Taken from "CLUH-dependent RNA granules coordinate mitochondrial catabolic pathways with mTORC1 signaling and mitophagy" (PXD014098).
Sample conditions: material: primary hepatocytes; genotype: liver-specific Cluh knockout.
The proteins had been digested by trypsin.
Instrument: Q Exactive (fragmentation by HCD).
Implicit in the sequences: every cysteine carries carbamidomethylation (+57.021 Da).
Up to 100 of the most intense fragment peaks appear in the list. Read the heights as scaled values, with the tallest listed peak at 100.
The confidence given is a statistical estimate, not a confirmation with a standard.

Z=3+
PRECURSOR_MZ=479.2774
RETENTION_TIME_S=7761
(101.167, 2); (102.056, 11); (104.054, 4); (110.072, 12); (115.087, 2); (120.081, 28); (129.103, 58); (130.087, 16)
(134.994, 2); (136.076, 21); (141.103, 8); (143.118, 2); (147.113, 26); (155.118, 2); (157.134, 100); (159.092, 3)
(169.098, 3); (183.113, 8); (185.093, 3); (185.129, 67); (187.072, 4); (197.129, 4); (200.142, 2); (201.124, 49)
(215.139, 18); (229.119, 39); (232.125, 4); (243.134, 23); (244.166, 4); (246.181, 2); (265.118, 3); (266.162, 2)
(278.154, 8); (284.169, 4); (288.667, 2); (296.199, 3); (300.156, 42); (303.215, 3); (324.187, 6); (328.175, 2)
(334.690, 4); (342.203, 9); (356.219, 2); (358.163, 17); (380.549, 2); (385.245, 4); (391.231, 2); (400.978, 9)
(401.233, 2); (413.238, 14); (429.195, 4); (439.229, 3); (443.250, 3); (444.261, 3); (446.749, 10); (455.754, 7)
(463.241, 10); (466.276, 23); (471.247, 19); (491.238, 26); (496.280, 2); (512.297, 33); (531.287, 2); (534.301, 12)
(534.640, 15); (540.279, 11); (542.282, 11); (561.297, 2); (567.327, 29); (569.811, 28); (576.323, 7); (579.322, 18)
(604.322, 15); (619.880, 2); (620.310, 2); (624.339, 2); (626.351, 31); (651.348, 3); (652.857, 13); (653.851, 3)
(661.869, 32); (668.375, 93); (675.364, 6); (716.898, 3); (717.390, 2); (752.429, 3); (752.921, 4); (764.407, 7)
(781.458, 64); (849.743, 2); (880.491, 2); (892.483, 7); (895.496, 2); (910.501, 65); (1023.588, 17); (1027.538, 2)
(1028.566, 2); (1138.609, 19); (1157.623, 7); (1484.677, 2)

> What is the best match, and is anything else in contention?
LALDIEITTYRK, confident, 99%

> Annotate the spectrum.
102.056 immonium E; 129.103 y1-H2O; 130.087 y1-NH3; 136.076 immonium Y; 147.113 y1; 157.134 a2; 185.129 b2; 197.129 int IT-H2O; 201.124 int LD-CO; 215.139 int IT; 229.119 int LD; 243.134 int IE; 265.118 int TY; 284.169 y4²⁺; 300.156 int ALD; 303.215 y2; 334.690 y5²⁺; 342.203 int LDI; 356.219 int IEI; 358.163 int DIE; 385.245 a4; 391.231 y6²⁺; 413.238 b4; 446.749 y7-H2O²⁺; 455.754 y7²⁺; 466.276 y3; 471.247 int LDIE; 512.297 y8²⁺; 561.297 y9-NH3²⁺; 567.327 y4; 569.811 y9²⁺; 626.351 y10²⁺; 651.348 y5-NH3; 661.869 y11²⁺; 668.375 y5; 781.458 y6; 892.483 y7-H2O; 910.501 y7; 1023.588 y8; 1138.609 y9

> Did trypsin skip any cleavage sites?
1: after R11.